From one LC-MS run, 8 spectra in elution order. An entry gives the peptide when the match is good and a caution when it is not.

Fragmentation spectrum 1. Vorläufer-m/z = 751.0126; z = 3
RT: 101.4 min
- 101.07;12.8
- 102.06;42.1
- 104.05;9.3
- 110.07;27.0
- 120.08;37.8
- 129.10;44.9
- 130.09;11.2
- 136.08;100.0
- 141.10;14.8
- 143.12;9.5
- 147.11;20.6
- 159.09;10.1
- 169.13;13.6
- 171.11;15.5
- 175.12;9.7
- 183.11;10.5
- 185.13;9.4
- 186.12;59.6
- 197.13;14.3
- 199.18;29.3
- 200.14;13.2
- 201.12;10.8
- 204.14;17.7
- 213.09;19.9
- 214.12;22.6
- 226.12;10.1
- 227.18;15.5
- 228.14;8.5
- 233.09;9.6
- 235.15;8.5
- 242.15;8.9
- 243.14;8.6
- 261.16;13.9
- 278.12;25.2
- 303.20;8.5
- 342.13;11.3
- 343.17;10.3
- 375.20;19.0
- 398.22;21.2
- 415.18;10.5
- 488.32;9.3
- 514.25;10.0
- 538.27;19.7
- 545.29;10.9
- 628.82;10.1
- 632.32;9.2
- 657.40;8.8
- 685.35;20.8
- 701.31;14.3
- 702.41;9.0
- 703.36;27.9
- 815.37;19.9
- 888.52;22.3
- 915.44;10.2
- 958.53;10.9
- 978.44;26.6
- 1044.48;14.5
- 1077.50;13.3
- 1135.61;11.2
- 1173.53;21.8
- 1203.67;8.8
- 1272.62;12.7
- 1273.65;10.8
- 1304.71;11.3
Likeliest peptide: FIHFSAPDEEVYNYYNNK with an M+1 precursor (prob. 99%)
Ion assignments: 136.08 [imm Y], 129.10 [y1-H2O], 102.06 [imm E], 120.08 [imm F], 703.36 [b6], 110.07 [imm H], 978.44 [y7], 278.12 [internal YN], 1173.53 [b10], 398.22 [b3], 685.35 [b6-H2O], 147.11 [y1], 815.37 [y6], 213.09 [internal PD], 538.27 [y4], 375.20 [y3], 1044.48 [b9], 1077.50 [y8], 342.13 [internal PDE], 130.09 [y1-NH3], 545.29 [b4], 915.44 [b8], 632.32 [b5]

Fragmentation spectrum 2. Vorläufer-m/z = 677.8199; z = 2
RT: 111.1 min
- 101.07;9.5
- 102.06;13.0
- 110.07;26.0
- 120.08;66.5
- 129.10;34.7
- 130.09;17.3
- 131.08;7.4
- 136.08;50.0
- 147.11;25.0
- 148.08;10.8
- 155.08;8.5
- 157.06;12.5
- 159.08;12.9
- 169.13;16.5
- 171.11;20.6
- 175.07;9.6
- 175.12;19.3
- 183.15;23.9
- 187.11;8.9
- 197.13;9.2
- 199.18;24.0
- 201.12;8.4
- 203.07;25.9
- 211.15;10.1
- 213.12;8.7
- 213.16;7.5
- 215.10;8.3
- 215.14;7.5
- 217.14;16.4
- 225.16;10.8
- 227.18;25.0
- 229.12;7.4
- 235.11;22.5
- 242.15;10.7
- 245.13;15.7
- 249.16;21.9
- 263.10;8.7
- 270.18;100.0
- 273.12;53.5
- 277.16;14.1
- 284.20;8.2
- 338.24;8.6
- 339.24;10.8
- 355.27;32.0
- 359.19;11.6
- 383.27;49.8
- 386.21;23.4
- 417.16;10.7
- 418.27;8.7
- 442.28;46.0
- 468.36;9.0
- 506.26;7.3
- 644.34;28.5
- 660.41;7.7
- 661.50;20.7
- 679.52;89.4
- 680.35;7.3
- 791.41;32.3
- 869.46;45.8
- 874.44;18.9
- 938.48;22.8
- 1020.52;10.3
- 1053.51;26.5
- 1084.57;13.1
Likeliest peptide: SDVDFFSN[Deamidated]GPLR (prob. 98%)
Ion assignments: 120.08 [imm F], 442.28 [y4], 791.41 [y7], 644.34 [y6], 1053.51 [y9], 203.07 [b2], 938.48 [y8], 175.12 [y1], 417.16 [b4], 175.07 [a2]

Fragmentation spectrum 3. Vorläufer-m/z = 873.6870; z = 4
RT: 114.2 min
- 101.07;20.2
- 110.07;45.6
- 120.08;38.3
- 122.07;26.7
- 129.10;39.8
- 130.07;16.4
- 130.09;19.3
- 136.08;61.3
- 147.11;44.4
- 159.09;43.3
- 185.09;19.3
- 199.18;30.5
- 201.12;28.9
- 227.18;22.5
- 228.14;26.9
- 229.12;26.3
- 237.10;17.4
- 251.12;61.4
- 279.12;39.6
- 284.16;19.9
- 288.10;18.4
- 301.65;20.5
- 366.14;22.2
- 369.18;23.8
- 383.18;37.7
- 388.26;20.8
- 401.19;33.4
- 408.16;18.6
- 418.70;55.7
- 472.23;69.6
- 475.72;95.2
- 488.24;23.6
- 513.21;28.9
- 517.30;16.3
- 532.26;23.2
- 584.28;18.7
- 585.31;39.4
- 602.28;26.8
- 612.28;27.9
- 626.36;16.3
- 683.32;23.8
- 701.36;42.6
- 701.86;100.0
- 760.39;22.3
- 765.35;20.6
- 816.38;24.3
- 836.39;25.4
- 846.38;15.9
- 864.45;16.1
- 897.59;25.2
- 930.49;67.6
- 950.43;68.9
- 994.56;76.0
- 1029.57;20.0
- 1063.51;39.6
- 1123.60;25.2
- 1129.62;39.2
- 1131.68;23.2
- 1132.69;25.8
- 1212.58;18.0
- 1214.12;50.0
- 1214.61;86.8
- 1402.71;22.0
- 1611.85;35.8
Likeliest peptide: GHGHVNYANIPSVMYTHPEVAWVGLNEEQLK with an M+2 precursor (prob. 90%)
Ion assignments: 475.72 [b9++], 1214.61 [y21++ isotope], 950.43 [b9], 930.49 [y8], 136.08 [imm Y], 418.70 [b8++], 1214.12 [y21++], 110.07 [imm H], 147.11 [y1], 159.09 [imm W], 129.10 [y1-H2O], 1063.51 [b10], 383.18 [b7++], 1611.85 [y14], 201.12 [internal EV-CO], 228.14 [internal NI], 602.28 [b6], 229.12 [internal EV], 836.39 [b8], 488.24 [b5], 532.26 [b10++], 760.39 [y6], 388.26 [y3], 765.35 [b7], 301.65 [b6++], 101.07 [imm Q], 1029.57 [y9], 284.16 [internal PSV], 130.09 [y1-NH3], 185.09 [internal PS], 517.30 [y4]

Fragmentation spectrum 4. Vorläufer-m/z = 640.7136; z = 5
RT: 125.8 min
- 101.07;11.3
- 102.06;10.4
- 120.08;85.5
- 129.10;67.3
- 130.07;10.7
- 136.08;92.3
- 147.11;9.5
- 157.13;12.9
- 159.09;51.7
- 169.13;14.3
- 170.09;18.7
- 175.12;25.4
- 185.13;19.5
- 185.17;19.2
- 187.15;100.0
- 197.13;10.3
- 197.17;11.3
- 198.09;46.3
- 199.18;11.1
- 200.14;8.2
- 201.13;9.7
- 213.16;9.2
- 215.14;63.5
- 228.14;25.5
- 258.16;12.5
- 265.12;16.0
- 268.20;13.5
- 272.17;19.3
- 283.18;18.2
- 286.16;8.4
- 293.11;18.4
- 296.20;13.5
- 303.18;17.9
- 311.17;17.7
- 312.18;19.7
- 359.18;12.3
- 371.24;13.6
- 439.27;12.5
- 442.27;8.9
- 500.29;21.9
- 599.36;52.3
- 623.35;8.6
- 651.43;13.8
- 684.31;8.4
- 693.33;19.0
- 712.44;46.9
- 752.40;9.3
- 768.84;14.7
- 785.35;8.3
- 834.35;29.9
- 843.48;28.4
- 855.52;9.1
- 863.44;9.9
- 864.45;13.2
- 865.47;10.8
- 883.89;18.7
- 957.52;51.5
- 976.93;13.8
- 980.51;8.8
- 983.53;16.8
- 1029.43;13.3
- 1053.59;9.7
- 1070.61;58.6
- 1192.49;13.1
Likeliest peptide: VLKPGGVFGVYEWVMTDKYDETNEEHR with an M+1 precursor (prob. 99%)
Ion assignments: 136.08 [imm Y], 120.08 [imm F], 159.09 [imm W], 834.35 [y13++], 175.12 [y1], 312.18 [y2], 185.17 [a2], 883.89 [y14++], 283.18 [internal KPG], 311.17 [internal PGGV], 768.84 [y12++], 976.93 [y15++], 651.43 [b7], 1029.43 [y8], 1192.49 [y9], 102.06 [imm E], 213.16 [b2], 855.52 [b9], 684.31 [y5]

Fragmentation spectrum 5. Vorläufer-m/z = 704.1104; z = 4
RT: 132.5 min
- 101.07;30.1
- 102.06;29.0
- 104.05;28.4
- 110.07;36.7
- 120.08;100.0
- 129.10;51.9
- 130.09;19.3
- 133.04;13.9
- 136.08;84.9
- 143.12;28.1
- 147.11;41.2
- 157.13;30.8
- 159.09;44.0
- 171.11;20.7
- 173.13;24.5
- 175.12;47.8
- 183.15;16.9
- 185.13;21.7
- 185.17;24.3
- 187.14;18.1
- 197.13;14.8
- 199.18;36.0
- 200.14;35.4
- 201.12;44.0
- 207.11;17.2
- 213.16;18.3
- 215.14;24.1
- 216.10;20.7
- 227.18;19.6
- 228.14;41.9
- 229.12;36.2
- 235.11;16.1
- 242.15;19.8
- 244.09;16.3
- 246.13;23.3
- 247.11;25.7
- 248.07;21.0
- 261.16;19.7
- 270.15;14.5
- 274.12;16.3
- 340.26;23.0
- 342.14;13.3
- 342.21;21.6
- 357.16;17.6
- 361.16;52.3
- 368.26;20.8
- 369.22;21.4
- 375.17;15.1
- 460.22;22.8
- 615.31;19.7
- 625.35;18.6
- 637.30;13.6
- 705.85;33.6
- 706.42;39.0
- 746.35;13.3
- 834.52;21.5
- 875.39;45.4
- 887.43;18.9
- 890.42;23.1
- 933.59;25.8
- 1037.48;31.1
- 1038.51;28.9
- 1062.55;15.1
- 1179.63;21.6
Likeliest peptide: LRDTEMELQITNESLDNALAELHR with an M+2 precursor (prob. 65%); alternatively anything else (prob. 35%)
Ion assignments: 175.12 [y1], 875.39 [b7], 110.07 [imm H], 1037.48 [b18++], 101.07 [imm Q], 102.06 [imm E], 104.05 [imm M], 615.31 [b5], 887.43 [b15++], 625.35 [y5], 746.35 [b6]

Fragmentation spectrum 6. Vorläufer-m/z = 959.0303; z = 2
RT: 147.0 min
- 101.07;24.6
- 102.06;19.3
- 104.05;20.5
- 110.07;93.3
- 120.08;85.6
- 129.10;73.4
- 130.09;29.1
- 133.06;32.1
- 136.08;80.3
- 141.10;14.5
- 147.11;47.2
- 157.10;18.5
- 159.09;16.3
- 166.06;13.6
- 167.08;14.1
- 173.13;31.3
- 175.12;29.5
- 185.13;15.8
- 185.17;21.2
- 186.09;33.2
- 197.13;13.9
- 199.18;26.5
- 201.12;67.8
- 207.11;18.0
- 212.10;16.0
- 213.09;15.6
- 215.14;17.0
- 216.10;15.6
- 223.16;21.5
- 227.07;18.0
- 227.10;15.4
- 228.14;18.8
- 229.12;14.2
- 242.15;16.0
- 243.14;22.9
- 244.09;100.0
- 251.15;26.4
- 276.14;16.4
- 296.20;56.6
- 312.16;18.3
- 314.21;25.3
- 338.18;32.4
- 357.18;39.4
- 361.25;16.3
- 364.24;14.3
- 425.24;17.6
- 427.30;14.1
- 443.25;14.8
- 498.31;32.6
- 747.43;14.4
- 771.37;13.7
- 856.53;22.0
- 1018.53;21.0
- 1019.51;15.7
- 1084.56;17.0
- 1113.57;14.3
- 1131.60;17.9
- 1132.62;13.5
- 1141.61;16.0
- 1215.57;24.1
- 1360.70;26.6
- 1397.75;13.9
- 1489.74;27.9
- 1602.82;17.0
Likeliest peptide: LSILETQLEDYLHLTK with an M+1 precursor (prob. 99%)
Ion assignments: 110.07 [imm H], 136.08 [imm Y], 129.10 [y1-H2O], 201.12 [b2], 296.20 [b3-H2O], 147.11 [y1], 498.31 [y4], 173.13 [a2], 130.09 [y1-NH3], 1489.74 [y12], 1360.70 [y11], 314.21 [b3], 101.07 [imm Q], 1018.53 [y8], 102.06 [imm E], 1131.60 [y9], 1602.82 [y13], 361.25 [y3], 443.25 [internal SILE], 364.24 [internal LHL], 427.30 [b4]

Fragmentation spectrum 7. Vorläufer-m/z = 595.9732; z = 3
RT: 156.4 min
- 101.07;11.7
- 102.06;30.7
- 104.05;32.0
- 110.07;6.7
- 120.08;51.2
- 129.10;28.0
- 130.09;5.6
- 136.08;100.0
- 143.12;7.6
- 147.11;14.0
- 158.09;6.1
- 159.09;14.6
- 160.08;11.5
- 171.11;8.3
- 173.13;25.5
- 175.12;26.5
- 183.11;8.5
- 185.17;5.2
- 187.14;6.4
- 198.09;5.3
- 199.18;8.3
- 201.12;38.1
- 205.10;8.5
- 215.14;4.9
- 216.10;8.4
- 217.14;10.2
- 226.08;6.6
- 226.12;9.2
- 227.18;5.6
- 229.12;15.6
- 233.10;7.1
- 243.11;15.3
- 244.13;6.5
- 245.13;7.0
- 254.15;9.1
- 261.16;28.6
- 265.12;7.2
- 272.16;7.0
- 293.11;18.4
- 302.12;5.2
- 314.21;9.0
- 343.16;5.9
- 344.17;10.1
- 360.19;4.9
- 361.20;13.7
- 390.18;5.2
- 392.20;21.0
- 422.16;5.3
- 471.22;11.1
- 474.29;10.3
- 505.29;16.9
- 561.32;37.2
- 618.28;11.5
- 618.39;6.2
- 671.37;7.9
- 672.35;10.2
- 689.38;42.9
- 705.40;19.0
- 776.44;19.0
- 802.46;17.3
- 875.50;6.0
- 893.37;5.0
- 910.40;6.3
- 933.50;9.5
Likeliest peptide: VENQFYEVASLLMNK with an M+1 precursor (prob. 99%)
Ion assignments: 136.08 [imm Y], 120.08 [imm F], 201.12 [a2], 104.05 [imm M], 102.06 [imm E], 261.16 [y2], 129.10 [y1-H2O], 392.20 [y3], 705.40 [y6], 776.44 [y7], 293.11 [internal YE], 505.29 [y4], 229.12 [b2], 243.11 [internal NQ], 147.11 [y1], 101.07 [imm Q], 471.22 [b4], 217.14 [internal LM-CO], 314.21 [internal SLL], 199.18 [internal LL-CO], 171.11 [internal VA], 143.12 [internal VA-CO], 265.12 [internal YE-CO], 245.13 [internal LM], 244.13 [y2-NH3], 910.40 [b7], 875.50 [y8], 343.16 [b3], 227.18 [internal LL], 130.09 [y1-NH3], 390.18 [internal NQF], 893.37 [b7-NH3]

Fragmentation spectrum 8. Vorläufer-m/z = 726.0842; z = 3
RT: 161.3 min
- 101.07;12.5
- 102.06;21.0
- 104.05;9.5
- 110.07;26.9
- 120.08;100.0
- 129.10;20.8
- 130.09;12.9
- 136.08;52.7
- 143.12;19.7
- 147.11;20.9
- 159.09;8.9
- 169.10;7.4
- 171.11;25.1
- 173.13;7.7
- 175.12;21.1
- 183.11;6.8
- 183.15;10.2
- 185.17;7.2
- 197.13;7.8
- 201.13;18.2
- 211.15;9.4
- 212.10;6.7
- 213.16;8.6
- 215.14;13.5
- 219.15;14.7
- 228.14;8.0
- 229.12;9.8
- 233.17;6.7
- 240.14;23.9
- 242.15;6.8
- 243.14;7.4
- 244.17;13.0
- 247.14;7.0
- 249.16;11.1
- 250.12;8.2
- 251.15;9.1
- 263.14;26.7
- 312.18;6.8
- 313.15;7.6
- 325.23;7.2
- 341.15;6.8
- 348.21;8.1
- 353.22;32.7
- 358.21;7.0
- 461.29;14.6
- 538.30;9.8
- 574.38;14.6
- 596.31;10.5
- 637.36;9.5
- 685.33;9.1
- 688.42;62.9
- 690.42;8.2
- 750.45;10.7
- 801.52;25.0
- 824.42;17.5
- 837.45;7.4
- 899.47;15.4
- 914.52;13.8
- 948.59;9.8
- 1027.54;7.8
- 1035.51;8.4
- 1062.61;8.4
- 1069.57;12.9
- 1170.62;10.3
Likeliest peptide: IPIHLPNEPTNFIGMLLVR with an M+2 precursor (prob. 90%)
Ion assignments: 120.08 [imm F], 688.42 [y6], 110.07 [imm H], 175.12 [y1], 102.06 [imm E], 574.38 [b5], 461.29 [b4], 914.52 [b8], 183.15 [a2], 104.05 [imm M], 211.15 [b2], 348.21 [internal PIH], 313.15 [internal PTN], 341.15 [internal PNE]

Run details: The sample was sourced from Candida albicans. Sample details: material: isolated mitochondria; extract: FASP trypsin digest. Proteins were digested with trypsin. Instrument used: LTQ Orbitrap Elite. Fragmentation used: HCD.